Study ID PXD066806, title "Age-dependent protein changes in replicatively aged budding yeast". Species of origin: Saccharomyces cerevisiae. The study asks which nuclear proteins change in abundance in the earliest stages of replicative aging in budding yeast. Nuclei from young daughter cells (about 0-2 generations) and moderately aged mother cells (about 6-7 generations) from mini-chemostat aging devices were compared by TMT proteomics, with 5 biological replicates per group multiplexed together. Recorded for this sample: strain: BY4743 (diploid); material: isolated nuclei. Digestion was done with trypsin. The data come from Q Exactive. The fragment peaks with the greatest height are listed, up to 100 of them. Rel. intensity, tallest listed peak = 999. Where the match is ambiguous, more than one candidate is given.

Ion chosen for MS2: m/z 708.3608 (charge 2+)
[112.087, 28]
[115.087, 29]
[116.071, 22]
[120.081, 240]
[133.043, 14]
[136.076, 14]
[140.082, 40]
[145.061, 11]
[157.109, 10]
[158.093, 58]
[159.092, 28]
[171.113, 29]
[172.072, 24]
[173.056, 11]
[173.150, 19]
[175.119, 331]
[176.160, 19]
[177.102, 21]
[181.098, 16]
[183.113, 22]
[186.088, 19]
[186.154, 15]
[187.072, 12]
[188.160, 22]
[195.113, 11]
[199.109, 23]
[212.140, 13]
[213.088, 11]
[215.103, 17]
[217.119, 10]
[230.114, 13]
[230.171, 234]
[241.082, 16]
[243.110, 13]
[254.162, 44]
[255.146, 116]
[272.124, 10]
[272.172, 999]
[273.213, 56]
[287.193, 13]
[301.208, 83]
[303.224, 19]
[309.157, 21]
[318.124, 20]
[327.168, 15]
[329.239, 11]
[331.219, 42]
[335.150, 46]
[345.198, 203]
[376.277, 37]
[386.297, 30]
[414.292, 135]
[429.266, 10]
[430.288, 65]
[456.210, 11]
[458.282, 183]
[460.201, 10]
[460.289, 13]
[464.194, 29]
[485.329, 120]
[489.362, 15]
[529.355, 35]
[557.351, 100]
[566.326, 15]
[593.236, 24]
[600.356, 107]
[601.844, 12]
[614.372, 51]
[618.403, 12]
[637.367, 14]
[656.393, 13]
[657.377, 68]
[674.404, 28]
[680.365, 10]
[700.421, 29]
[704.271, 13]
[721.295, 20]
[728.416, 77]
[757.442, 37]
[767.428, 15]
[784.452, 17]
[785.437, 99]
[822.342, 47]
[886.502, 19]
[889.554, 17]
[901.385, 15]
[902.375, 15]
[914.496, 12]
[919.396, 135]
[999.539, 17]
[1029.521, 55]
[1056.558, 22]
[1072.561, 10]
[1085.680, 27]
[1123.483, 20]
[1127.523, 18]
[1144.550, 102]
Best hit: (tmt)-DLVGNWDDPR
Conf.: 99%
Mods: a TMT 6/10/11-plex tag on the N-terminus | Elemental formula: C59[13C]4H95N16[15N]O20 | Explained intensity: 56% | Bond coverage: 9 of 9 | Protein: Glutamate--tRNA ligase, cytoplasmic (GUS1, P46655) | Protein's organism: Saccharomyces cerevisiae
Matched peaks: {"175.119": "y1", "272.172": "y2", "345.198": "b1", "458.282": "b2", "557.351": "b3", "614.372": "b4", "728.416": "b5", "914.496": "b6", "1029.521": "b7", "1144.550": "b8", "157.109": "y1-H2O", "158.093": "y1-NH3", "254.162": "y2-H2O", "255.146": "y2-NH3", "1127.523": "b8-NH3", "430.288": "a2", "529.355": "a3", "700.421": "a5", "886.502": "a6", "172.072": "internal GN", "213.088": "internal DP", "112.087": "immonium R-NH3", "159.092": "immonium W", "230.171": "whole tag"}